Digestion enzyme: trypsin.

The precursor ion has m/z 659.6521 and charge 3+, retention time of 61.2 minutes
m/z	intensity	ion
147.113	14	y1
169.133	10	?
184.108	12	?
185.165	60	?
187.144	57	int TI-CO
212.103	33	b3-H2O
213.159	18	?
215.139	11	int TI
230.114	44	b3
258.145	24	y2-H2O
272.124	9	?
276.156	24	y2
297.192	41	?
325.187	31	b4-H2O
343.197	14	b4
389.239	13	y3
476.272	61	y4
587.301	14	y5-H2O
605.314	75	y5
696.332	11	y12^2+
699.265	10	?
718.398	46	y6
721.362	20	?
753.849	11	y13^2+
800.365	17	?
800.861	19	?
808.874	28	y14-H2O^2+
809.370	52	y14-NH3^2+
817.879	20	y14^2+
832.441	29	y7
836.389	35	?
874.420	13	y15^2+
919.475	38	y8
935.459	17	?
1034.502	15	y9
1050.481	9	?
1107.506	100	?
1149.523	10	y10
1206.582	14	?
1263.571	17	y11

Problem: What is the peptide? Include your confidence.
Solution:
* GATIQDKNDDSNLESLEK, 0.99
Likely co-fragmented peptide: IVGDVDFNNAQK [z=2] - b2 213.16, y6 721.36, y7 836.39, y8 935.46, y9 1050.48, y10 1107.51, y11 1206.58